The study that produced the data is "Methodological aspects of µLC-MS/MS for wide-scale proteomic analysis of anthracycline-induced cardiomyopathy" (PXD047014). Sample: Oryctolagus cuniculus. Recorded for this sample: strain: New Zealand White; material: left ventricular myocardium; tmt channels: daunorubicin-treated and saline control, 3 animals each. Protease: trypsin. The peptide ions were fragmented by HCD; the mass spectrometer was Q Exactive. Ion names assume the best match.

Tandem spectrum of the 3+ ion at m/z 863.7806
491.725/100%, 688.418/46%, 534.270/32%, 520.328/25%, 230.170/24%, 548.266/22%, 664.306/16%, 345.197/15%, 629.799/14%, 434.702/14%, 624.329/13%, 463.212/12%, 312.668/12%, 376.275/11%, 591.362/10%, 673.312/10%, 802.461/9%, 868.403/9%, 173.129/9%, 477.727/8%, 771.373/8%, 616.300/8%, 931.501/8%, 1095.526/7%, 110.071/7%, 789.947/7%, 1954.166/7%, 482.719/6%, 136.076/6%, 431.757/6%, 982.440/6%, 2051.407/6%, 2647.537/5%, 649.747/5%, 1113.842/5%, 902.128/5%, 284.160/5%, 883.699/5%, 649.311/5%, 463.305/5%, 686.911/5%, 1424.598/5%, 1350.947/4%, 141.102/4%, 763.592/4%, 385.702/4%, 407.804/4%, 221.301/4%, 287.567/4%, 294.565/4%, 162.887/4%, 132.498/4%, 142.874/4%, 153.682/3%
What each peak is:
y1 376.275
y2 463.305
y3 520.328
y4 591.362
y5 688.418
y6 802.461
y7 931.501
b1 345.197
b4 624.329
b4++ 312.668
b6 868.403
b6++ 434.702
b7++ 463.212
b8 982.440
b8++ 491.725
b9 1095.526
b9++ 548.266
b10++ 629.799
b11++ 673.312
b8-H2O++ 482.719
b11-H2O++ 664.306
b13-H2O++ 771.373
H immonium 110.071
Y immonium 136.076
whole tag 230.170
Rank 1: (tmt)-N(deam)AAHEDGGIYSLTVENPAGSK(tmt)
Conf.: 99%
Modified residues: a TMT 6/10/11-plex tag on the N-terminus, deamidation on N1 and a TMT 6/10/11-plex tag on K21
Molecular formula: C106[13C]8H179N27[15N]2O39
Theoretical neutral mass: 2588.3124 Da
Explained intensity: 70%
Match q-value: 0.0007
Source protein: Titin (A0A5F9CAU8)
Order not shown by the fragments: A2-H4, E5-D6, L12-V14